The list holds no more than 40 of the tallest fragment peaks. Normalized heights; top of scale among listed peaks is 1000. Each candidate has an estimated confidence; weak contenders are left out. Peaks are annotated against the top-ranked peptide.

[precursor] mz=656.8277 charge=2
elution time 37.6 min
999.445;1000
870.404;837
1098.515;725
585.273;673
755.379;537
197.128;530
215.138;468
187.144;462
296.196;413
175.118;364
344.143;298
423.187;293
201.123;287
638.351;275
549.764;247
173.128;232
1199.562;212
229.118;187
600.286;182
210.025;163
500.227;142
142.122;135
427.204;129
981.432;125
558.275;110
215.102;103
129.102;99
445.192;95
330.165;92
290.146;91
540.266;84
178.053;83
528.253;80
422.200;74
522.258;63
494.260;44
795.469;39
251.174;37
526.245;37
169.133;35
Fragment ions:
- y1, 175.12
- y2, 290.15
- y3, 427.20
- y4, 528.25
- y5, 585.27
- y7, 755.38
- y8, 870.40
- y9, 999.45
- y9++, 500.23
- y10, 1098.52
- y10++, 549.76
- y11, 1199.56
- y11++, 600.29
- b2, 215.14
- b5, 558.28
- y9-H2O, 981.43
- b2-H2O, 197.13
- b3-H2O, 296.20
- b5-H2O, 540.27
- a2, 187.14
- internal TV-CO, 173.13
- internal TV, 201.12
- internal DV, 215.10
- internal VE, 229.12
- internal TVE, 330.17
- internal VED, 344.14
- internal TVED, 445.19
Best hit: ITVEDVAGTHDR
Posterior probability: 0.99
PTMs: none; Chemical formula: C54H89N17O21; Theoretical neutral mass: 1311.6419 Da; Share of listed intensity explained: 86%; Cleavages seen: 10 of 11; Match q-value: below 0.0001; Organism: Amycolatopsis mediterranei; Measured neutral mass: 1311.641 Da

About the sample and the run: The sample was sourced from Amycolatopsis mediterranei S699. Experimental condition: material: cells. The peptides result from digestion with trypsin. The instrument was Q Exactive.